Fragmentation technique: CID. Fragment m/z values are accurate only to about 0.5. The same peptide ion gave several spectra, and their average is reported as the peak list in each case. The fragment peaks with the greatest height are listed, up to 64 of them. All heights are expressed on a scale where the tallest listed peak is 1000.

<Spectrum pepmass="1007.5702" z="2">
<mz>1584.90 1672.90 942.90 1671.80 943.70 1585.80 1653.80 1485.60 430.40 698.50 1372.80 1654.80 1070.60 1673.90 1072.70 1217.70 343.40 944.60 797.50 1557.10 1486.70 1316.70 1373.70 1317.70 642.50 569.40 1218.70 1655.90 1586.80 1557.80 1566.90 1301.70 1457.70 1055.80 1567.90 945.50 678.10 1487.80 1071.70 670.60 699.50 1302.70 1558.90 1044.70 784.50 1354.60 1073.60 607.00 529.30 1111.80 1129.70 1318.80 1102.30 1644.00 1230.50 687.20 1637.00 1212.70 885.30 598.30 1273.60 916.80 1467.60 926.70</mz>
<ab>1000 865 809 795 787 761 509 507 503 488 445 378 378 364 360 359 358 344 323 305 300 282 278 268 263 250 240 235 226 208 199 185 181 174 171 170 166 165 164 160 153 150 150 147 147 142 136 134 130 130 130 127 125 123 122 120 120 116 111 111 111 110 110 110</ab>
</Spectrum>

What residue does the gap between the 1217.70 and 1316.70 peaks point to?
They sit 99.00 apart, and that matches valine (V) (residue mass 99.07).

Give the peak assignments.
- y3 +PVK, 343.40
- y4 +S, 430.40
- y5 +V, 529.30
- y6 +L, 642.50
- y8 +AA, 784.50
- y12, 1070.60
- y13 +F, 1217.70
- y14 +V, 1316.70
- b5, 569.40
- b6 +E, 698.50
- b7 +V, 797.50
- b10 +FGA, 1072.70
- b11 +G, 1129.70
- b12 +T, 1230.50
- b13 +A, 1301.70
- b14 +A, 1372.80
- b14^2, 687.20
- b16 +LV, 1584.90
- b8-18, 926.70
- b11-18, 1111.80
- b12-18, 1212.70
- b16-18, 1566.90
- a6, 670.60
- a10, 1044.70
- a17, 1644.00
- b18^2 or y9, 885.30
- y10 or y19^2, 942.90
- y17 or b17, 1671.80
- b6 iso1, 699.50
- y12 iso1, 1071.70
- b10 iso1, 1073.60
- y13 iso1, 1218.70
- b13 iso1, 1302.70
- y14 iso1, 1317.70
- b14 iso1, 1373.70
- b16 iso1, 1585.80

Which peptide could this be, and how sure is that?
{"EGRLLEVFGAGTAALVSPVK": 0.99}

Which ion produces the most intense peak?
mz=1584.90; ion=b16; description=the first 16 residues (EGRLLEVFGAGTAALV), charge 1+

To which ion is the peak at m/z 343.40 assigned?
The peak at m/z 343.40 comes from y3, that is, the last 3 residues (PVK), charge 1+.

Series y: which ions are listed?
y3, y4, y5, y6, y8, y12, y13 and y14.

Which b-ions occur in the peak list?
b5, b6, b7, b10, b11, b12, b13, b14 and b16.